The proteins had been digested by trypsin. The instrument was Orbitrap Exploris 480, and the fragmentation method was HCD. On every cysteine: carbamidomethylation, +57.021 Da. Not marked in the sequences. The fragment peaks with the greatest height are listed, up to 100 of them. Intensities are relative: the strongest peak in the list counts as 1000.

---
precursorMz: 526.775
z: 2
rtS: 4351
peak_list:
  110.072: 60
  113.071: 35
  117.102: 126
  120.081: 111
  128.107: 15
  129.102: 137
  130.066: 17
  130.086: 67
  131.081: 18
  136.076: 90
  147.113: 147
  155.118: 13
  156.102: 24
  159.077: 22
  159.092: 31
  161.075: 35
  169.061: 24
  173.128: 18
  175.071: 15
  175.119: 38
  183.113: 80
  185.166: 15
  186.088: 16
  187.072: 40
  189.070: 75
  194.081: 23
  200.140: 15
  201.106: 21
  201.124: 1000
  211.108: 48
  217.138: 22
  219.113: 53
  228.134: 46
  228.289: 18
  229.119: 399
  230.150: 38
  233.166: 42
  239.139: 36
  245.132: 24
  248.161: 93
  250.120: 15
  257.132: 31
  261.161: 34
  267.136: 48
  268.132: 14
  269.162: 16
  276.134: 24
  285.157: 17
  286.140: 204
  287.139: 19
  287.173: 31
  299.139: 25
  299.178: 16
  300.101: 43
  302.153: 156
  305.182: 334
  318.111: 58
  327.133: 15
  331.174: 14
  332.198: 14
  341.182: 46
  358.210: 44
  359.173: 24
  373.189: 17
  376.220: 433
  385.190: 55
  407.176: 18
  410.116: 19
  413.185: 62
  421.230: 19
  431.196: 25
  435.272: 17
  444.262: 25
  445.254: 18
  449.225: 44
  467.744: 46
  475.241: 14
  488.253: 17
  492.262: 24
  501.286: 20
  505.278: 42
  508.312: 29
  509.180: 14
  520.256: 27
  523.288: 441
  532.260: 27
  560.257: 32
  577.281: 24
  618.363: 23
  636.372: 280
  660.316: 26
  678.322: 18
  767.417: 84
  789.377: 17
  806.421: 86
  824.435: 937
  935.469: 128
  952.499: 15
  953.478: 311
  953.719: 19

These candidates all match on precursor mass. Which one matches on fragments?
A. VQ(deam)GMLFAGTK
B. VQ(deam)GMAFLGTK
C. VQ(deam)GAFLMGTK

Answer A: VQ(deam)GMLFAGTK.

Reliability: high
Fragment ions: y1 (147.113), y2 (248.161), y3 (305.182), y4 (376.220), y5 (523.288), y6 (636.372), y7 (767.417), y8 (824.435), y9 (953.478), b2 (229.119), b3 (286.140), y1-H2O (129.102), y1-NH3 (130.086), y2-H2O (230.150), y3-H2O (287.173), y4-H2O (358.210), y5-H2O (505.278), y6-H2O (618.363), y8-H2O (806.421), y9-H2O (935.469), b2-H2O (211.108), b3-H2O (268.132), a2 (201.124), int GT-CO (131.081), int GT (159.077), int GM-CO (161.075), int Q(deam)G (187.072), int GM (189.070), int ML-CO (217.138), int FA (219.113), int LF-CO (233.166), int ML (245.132), int LF (261.161), int FAG (276.134), int GML (302.153), int Q(deam)GM (318.111), int LFA (332.198), int Q(deam)GML (431.196), int GMLF (449.225), immonium F (120.081)